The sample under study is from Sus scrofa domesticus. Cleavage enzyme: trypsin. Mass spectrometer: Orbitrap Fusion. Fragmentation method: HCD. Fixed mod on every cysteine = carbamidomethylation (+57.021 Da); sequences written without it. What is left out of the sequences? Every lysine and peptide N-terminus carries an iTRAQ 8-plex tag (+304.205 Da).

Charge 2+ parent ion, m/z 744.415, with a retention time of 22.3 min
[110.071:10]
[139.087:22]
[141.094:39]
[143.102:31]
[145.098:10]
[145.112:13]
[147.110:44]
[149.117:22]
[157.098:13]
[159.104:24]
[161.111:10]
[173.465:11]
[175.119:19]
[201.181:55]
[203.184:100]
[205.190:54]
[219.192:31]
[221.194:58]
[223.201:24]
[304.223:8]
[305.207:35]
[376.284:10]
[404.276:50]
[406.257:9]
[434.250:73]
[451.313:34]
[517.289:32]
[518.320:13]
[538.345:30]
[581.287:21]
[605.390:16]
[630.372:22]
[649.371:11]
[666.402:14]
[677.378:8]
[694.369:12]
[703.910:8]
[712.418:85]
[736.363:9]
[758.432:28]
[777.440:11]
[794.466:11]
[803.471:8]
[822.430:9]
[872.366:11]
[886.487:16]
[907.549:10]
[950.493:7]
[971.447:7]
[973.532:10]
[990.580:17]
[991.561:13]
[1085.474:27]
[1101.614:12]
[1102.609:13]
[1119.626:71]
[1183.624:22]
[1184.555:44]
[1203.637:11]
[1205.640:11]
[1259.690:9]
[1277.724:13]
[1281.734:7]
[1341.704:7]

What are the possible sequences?
EM[+15.9949]LQQSK [0.99]

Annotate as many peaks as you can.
[(406.257, "a(1)+"), (434.250, "b(1)+"), (451.313, "y(1)+"), (517.289, "b(2)-CH4SO+"), (538.345, "y(2)+"), (581.287, "b(2)+"), (630.372, "b(3)-CH4SO+"), (649.371, "y(3)-NH3+"), (666.402, "y(3)+"), (694.369, "b(3)+"), (712.418, "parent-CH4SO++"), (758.432, "b(4)-CH4SO+"), (777.440, "y(4)-NH3+"), (794.466, "y(4)+"), (822.430, "b(4)+"), (886.487, "b(5)-CH4SO+"), (907.549, "y(5)+"), (950.493, "b(5)+"), (990.580, "y(6)-CH4SO+")]

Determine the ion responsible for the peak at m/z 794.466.
m/z 794.466 is assigned as y(4)+, that is, the last 4 residues (QQSK), charge 1+.

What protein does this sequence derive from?
Heat shock protein HSP 90-alpha (HSP90AA1, O02705), residues 402 to 408; it is shared, with other genes numbering 17.

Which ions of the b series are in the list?
b1, b2, b3, b4 and b5.

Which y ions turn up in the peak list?
y1, y2, y3, y4 and y5.